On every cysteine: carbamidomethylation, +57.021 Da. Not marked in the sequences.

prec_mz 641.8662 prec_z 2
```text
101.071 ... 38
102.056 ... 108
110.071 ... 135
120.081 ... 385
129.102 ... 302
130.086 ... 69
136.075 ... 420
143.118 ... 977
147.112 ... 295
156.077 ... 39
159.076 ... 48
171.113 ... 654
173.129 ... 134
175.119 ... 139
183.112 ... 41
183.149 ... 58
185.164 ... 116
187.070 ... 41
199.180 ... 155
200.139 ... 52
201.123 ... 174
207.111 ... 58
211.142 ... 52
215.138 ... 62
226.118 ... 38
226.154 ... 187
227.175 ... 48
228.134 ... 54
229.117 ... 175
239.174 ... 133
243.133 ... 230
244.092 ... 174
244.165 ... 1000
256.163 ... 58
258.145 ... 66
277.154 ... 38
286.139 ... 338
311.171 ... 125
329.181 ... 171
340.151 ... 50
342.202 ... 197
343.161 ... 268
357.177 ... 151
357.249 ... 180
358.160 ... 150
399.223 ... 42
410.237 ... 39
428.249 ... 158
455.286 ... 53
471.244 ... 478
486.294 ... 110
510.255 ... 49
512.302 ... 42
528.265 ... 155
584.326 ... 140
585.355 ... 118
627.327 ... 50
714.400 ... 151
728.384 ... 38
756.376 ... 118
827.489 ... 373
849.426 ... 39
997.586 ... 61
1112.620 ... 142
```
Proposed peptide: VADGILEVEIPK
Est. probability: 0.99
Mods: none
Molecular formula: C58H99N13O19
Cleavages seen: 10 of 11
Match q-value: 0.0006
Observed mass: 1281.718 Da
Order not fixed by the main ion series: V1-A2
Peak identities:
```text
101.071 ... 38 "?"
102.056 ... 108 "E immonium"
110.071 ... 135 "?"
120.081 ... 385 "?"
129.102 ... 302 "y1-H2O"
130.086 ... 69 "y1-NH3"
136.075 ... 420 "?"
143.118 ... 977 "a2"
147.112 ... 295 "y1"
156.077 ... 39 "?"
159.076 ... 48 "int(AD-CO)"
171.113 ... 654 "b2"
173.129 ... 134 "?"
175.119 ... 139 "?"
183.112 ... 41 "?"
183.149 ... 58 "int(IP-CO)"
185.164 ... 116 "?"
187.070 ... 41 "int(AD)"
199.180 ... 155 "int(IL-CO)"
200.139 ... 52 "?"
201.123 ... 174 "int(EV-CO)"
207.111 ... 58 "?"
211.142 ... 52 "int(IP)"
215.138 ... 62 "int(LE-CO)"
226.118 ... 38 "?"
226.154 ... 187 "y2-H2O"
227.175 ... 48 "int(IL)"
228.134 ... 54 "?"
229.117 ... 175 "int(EV)"
239.174 ... 133 "?"
243.133 ... 230 "int(LE)"
244.092 ... 174 "int(ADG)"
244.165 ... 1000 "y2"
256.163 ... 58 "?"
258.145 ... 66 "a3"
277.154 ... 38 "?"
286.139 ... 338 "b3"
311.171 ... 125 "?"
329.181 ... 171 "?"
340.151 ... 50 "int(EVE-H2O)"
342.202 ... 197 "int(LEV)"
343.161 ... 268 "b4"
357.177 ... 151 "int(ADGI)"
357.249 ... 180 "y3"
358.160 ... 150 "int(EVE)"
399.223 ... 42 "int(DGIL)"
410.237 ... 39 "?"
428.249 ... 158 "?"
455.286 ... 53 "int(ILEV)"
471.244 ... 478 "int(LEVE)"
486.294 ... 110 "y4"
510.255 ... 49 "?"
512.302 ... 42 "?"
528.265 ... 155 "?"
584.326 ... 140 "?"
585.355 ... 118 "y5"
627.327 ... 50 "?"
714.400 ... 151 "y6"
728.384 ... 38 "?"
756.376 ... 118 "?"
827.489 ... 373 "y7"
849.426 ... 39 "?"
997.586 ... 61 "y9"
1112.620 ... 142 "y10"
```

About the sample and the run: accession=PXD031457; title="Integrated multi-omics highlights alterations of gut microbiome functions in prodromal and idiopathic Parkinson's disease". Sample details: organism: human gut metagenome; material: feces. The sample was digested using trypsin. Source instrument: Q Exactive HF.